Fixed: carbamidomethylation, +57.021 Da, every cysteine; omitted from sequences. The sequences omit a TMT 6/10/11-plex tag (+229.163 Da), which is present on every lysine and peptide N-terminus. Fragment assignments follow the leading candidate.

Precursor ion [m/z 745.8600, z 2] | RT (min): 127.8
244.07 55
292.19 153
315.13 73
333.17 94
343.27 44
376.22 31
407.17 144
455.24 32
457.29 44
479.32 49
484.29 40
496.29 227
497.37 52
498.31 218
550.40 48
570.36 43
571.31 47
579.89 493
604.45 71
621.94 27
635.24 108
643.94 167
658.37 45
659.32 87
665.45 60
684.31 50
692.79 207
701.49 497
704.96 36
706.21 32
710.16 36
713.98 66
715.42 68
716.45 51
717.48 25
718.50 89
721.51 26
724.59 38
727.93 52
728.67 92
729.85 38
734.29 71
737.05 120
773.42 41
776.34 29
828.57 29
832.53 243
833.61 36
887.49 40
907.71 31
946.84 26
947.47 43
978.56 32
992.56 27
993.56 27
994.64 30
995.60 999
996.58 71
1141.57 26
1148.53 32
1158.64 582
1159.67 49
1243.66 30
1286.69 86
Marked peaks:
333.17 y3 +QDA
496.29 y4 +Y
659.32 y5 +Y
773.42 y6 +N
887.49 y7 +N
1148.53 y9 +NF
343.27 b1 +I
457.29 b2 +N
604.45 b3 +F
718.50 b4 +N
832.53 b5 +N
995.60 b6 +Y
1158.64 b7 +Y
1286.69 b8 +Q
479.32 y4-NH3
701.49 b4-NH3
978.56 b6-NH3
1141.57 b7-NH3
737.05 precursor-H2O^2+
497.37 y4 M+1
833.61 b5 M+1
996.58 b6 M+1
1159.67 b7 M+1
Top candidate: INFNNYYQDA
Chance of being right: 0.99
Chemical formula: C65[13C]4H96N15[15N]O21; Calculated mass: 1489.7040 Da; Mass error: +0.9 ppm; Intensity explained: 55%; Backbone bonds with an ion: 8 of 9; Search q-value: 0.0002; Neutral mass: 1489.705 Da

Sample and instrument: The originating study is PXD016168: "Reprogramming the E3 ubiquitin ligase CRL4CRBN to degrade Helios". Species sampled: Homo sapiens. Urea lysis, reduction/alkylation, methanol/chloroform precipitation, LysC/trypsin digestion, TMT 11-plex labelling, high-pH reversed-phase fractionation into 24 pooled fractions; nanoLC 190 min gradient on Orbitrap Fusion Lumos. Conditions of this sample: run type: fraction series; strain: Jurkat; material: cells; health: T-cell acute lymphoblastic leukemia cell line; time: 4 hours; tmt channels: vehicle (DMSO) x3, ALV1 1 µM, ALV2 1 µM; fraction: 24. Proteins were digested with trypsin. Fragmentation: CID; instrument: Orbitrap Fusion Lumos. Fragment m/z values are accurate only to about 0.5.